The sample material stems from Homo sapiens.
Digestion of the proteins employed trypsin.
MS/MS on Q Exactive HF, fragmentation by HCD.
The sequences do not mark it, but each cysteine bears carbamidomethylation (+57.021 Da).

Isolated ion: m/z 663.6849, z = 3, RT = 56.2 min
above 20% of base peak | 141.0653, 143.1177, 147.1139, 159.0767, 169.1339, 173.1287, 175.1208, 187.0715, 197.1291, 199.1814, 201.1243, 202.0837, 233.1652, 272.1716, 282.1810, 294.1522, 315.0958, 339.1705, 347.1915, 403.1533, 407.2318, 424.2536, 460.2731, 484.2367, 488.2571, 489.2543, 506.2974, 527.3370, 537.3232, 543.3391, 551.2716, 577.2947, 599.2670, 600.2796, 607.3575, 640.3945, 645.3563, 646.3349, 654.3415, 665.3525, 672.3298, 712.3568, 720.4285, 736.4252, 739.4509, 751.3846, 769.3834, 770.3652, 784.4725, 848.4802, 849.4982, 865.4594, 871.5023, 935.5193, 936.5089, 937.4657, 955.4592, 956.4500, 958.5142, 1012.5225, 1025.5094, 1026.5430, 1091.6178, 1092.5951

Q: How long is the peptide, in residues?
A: Peptide length = 20 residues.

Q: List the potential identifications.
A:
  GEPVSAEDLGVSGALTVLM[+15.9949]K (0.99)

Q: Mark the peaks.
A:
mz,ion
147.1139,y1
159.0767,a2
187.0715,b2
294.1522,y2
407.2318,y3
484.2367,int PVSAE
506.2974,y4
599.2670,int PVSAED
607.3575,y5
720.4285,y6
848.4802,y8
935.5193,y9
1091.6178,y11

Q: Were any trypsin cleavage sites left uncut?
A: The peptide contains none.

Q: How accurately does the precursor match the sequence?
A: m/z calculated: 663.6785. Resulting error: +9.7 ppm.

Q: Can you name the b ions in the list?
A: b2.

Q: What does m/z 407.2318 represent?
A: m/z 407.2318 = y3; the last 3 residues (LMK), charge 1+.